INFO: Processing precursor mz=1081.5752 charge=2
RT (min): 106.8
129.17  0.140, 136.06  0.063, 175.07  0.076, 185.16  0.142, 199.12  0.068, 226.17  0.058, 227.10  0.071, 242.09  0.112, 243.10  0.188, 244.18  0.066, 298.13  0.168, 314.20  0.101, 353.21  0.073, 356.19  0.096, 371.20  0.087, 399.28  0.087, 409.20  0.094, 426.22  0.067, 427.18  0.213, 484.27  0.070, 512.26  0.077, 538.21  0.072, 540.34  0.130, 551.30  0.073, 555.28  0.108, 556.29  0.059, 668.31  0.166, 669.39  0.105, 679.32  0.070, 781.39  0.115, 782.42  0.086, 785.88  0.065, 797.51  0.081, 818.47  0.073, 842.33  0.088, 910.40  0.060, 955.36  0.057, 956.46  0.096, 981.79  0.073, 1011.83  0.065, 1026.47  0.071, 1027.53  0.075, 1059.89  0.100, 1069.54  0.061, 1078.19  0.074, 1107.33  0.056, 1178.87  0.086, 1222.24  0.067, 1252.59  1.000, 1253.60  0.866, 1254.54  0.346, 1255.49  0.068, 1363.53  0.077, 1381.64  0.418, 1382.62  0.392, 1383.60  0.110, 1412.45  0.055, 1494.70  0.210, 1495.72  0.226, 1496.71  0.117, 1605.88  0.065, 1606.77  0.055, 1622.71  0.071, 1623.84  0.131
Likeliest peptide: ALLELQLEPEALYQTFQR
Estimated confidence: near certain, 99%
Modified residues: none | Elemental formula: C99H156N24O30 | Taxon: Xenopus laevis | Observed mass: 2161.136 Da
Assigned peaks:
129.17  0.140 "unassigned", 136.06  0.063 "Imm-Y", 175.07  0.076 "y1", 185.16  0.142 "b2", 199.12  0.068 "unassigned", 226.17  0.058 "unassigned", 227.10  0.071 "unassigned", 242.09  0.112 "unassigned", 243.10  0.188 "unassigned", 244.18  0.066 "unassigned", 298.13  0.168 "b3", 314.20  0.101 "unassigned", 353.21  0.073 "unassigned", 356.19  0.096 "unassigned", 371.20  0.087 "unassigned", 399.28  0.087 "a4", 409.20  0.094 "b4-H2O", 426.22  0.067 "unassigned", 427.18  0.213 "b4", 484.27  0.070 "unassigned", 512.26  0.077 "a5", 538.21  0.072 "unassigned", 540.34  0.130 "b5", 551.30  0.073 "y4", 555.28  0.108 "unassigned", 556.29  0.059 "unassigned", 668.31  0.166 "b6", 669.39  0.105 "unassigned", 679.32  0.070 "y5", 781.39  0.115 "b7", 782.42  0.086 "unassigned", 785.88  0.065 "unassigned", 797.51  0.081 "unassigned", 818.47  0.073 "unassigned", 842.33  0.088 "y6", 910.40  0.060 "b8", 955.36  0.057 "y7", 956.46  0.096 "unassigned", 981.79  0.073 "unassigned", 1011.83  0.065 "unassigned", 1026.47  0.071 "y8", 1027.53  0.075 "unassigned", 1059.89  0.100 "unassigned", 1069.54  0.061 "unassigned", 1078.19  0.074 "unassigned", 1107.33  0.056 "unassigned", 1178.87  0.086 "unassigned", 1222.24  0.067 "unassigned", 1252.59  1.000 "y10", 1253.60  0.866 "y10+i", 1254.54  0.346 "unassigned", 1255.49  0.068 "unassigned", 1363.53  0.077 "y11-H2O", 1381.64  0.418 "y11", 1382.62  0.392 "y11+i", 1383.60  0.110 "unassigned", 1412.45  0.055 "unassigned", 1494.70  0.210 "y12", 1495.72  0.226 "y12+i", 1496.71  0.117 "unassigned", 1605.88  0.065 "y13-NH3", 1606.77  0.055 "y13-NH3+i", 1622.71  0.071 "y13", 1623.84  0.131 "unassigned"

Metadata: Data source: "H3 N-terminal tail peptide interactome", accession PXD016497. Organism of origin: Xenopus laevis. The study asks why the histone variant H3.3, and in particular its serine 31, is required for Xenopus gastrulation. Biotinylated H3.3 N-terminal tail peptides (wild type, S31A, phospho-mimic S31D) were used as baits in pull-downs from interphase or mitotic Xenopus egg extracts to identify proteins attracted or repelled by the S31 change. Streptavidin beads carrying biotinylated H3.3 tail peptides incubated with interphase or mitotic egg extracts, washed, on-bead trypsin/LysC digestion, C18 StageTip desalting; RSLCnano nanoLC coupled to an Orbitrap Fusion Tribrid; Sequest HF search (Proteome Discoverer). Sample conditions: material: egg extract; extract: biotinylated H3.3 N-terminal tail peptide pull-down, streptavidin beads. The digesting enzyme was trypsin. For these spectra the fragmentation method was HCD. Fragment tolerance: 0.5 m/z.